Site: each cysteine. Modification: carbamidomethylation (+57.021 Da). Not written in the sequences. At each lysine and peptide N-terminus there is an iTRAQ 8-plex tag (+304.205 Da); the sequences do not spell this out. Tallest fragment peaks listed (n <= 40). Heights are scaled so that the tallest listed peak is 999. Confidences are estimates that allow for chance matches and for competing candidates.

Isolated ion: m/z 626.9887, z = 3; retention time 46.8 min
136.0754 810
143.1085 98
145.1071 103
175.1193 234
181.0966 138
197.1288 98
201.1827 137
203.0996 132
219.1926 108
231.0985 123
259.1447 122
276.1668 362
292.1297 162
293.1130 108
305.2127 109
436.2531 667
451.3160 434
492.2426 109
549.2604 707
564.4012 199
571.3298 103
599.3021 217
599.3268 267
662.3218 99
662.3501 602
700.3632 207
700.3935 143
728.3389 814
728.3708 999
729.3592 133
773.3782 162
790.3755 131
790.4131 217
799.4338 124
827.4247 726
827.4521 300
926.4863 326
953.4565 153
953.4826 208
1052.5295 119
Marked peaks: 175.1193: y1 +R; 276.1668: y2 +T; 492.2426: y4 +SE; 549.2604: y5 +G; 662.3501: y6 +I; 790.4131: y7 +Q; 953.4565: y8 +Y; 1052.5295: y9 +V; 436.2531: b1 +M; 599.3268: b2 +Y; 728.3708: b3 +E; 827.4247: b4 +V; 926.4863: b5 +V; 259.1447: y2-NH3; 773.3782: y7-NH3; 571.3298: a2; 700.3632: a3; 799.4338: a4; 231.0985: int ET; 292.1297: int YQ; 293.1130: int YE; 136.0754: immonium Y; 305.2127: tag ion
ID: MYEVVYQIGSETR
Probability: 99%
Modified residues: only the fixed ones; Chemical formula: C76[13C]7H131N20[15N]O26S; Explained intensity: 68%; Cleavages seen: 11 of 12; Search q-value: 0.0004; Protein's organism: Felis catus; Order not fixed by the main ion series: S10-E11

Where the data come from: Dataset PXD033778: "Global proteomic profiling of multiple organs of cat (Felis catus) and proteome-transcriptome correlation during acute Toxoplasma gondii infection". The sample is from Felis catus. Experimental condition: time: 7 days post-infection. Enzyme used for proteolysis: trypsin. Analysis was carried out on TripleTOF 5600.